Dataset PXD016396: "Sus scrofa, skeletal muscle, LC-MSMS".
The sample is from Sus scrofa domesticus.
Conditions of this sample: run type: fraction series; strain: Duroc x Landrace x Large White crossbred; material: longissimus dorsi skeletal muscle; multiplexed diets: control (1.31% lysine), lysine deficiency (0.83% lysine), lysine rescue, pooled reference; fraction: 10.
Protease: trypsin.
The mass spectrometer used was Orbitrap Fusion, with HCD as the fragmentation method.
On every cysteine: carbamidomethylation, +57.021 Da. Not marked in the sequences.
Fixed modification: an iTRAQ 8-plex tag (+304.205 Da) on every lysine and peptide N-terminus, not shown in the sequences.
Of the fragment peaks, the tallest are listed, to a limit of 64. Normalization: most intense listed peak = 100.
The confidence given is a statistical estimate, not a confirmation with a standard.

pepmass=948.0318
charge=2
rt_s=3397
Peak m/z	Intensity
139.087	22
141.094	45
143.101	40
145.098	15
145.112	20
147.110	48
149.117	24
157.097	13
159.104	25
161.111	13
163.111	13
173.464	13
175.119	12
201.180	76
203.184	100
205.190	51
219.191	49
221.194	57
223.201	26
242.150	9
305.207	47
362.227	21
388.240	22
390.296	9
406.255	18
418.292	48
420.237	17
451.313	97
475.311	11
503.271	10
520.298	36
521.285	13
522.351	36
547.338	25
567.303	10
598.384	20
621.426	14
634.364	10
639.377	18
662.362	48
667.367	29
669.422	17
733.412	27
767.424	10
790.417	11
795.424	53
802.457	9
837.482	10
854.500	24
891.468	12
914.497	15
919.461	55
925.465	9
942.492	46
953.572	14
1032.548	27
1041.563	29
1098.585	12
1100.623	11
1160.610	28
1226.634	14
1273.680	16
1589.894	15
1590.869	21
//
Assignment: TNFQFVGQAFK
How sure: near certain
Modifications: only the fixed ones | Formula: C75[13C]14H135N21[15N]2O22 | Monoisotopic mass: 1894.0562 Da | Error: -3.8 ppm | Matched intensity: 28% | Backbone bonds with an ion: 10 of 10 | Order not fixed by the main ion series: none
Fragment annotation: 451.313 is y1; 598.384 is y2; 669.422 is y3; 854.500 is y5; 953.572 is y6; 1100.623 is y7; 406.255 is b1; 520.298 is b2; 667.367 is b3; 795.424 is b4; 942.492 is b5; 1041.563 is b6; 1098.585 is b7; 1226.634 is b8; 837.482 is y5-NH3; 503.271 is b2-NH3; 925.465 is b5-NH3; 639.377 is a3; 914.497 is a5
Probable second peptide in the scan: LEDAGEIQLVAK, 2+, precursor 947.55. Ions: 522.351 is y2; 547.338 is b2; 662.362 is b3; 790.417 is b5; 919.461 is b6; 1032.548 is b7; 1160.610 is b8; 1273.680 is b9